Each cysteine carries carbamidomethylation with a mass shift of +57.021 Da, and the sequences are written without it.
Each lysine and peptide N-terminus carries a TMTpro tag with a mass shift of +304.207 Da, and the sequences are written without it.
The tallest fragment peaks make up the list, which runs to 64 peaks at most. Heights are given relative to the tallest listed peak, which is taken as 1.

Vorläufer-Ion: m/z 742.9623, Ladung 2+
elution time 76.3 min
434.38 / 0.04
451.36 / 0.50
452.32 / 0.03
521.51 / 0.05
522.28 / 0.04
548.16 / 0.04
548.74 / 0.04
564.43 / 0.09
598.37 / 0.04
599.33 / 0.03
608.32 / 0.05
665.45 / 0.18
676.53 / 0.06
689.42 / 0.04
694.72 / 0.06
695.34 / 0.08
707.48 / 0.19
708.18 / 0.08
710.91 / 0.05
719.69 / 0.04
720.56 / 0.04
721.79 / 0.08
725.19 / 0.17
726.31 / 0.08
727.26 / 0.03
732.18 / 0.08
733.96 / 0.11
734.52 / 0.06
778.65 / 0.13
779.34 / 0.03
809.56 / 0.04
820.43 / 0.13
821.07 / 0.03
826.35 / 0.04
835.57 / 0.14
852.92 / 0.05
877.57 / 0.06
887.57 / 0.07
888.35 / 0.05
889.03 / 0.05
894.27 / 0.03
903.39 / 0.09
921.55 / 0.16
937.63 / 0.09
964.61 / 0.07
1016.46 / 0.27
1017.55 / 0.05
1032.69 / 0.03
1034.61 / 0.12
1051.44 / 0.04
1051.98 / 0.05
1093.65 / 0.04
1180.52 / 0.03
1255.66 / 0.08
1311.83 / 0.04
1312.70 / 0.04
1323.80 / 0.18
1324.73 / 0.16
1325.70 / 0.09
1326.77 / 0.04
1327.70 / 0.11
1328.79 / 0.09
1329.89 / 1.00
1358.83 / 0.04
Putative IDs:
1. SESVLTLK | 99%
Chemical formula: C54[13C]14H119N11[15N]4O20
Mass error: -0.4 ppm
Measured neutral mass: 1483.910 Da
Termini: one end was not made by the enzyme
Order not shown by the fragments: none
Fragment matches: 434.38 [y1-NH3], 451.36 [y1], 452.32 [y1 isotope], 564.43 [y2], 608.32 [b3], 665.45 [y3], 689.42 [b4-H2O], 707.48 [b4], 733.96 [precursor-H2O++], 778.65 [y4], 820.43 [b5], 877.57 [y5], 921.55 [b6], 964.61 [y6], 1034.61 [b7], 1093.65 [y7]

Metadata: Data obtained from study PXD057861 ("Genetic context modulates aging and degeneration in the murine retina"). Species of origin: Mus musculus. Proteomics part of a multi-omics study of retinal aging across nine genetically diverse mouse strains (C57BL/6J, 129S1/SvImJ, NZO/HlLtJ, WSB/EiJ, CAST/EiJ, PWK/PhJ, NOD/ShiLtJ, A/J, BALB/cJ) at 4, 12 and 18+ months in both sexes. Retinal samples were randomized into TMTpro 16-plex multiplexes with a pooled carrier channel, so each run mixes strains and ages. Half retinas extracted in methanol:acetonitrile:water, protein pellets resolubilized, reduced, alkylated, trypsin digested, C18 cleaned, TMTpro 16-plex labelled with pooled carrier; nanoLC 180 min on Orbitrap Eclipse with FAIMS, SPS MS3 real-time search, positive mode. Experimental condition: material: retina; mixed conditions: nine mouse strains at 4, 12 and 18 months, both sexes, plus pooled carrier channel. Peptides were generated by digestion with trypsin. Instrument: Orbitrap Eclipse; fragmentation: CID. Fragment tolerance: 0.5 m/z.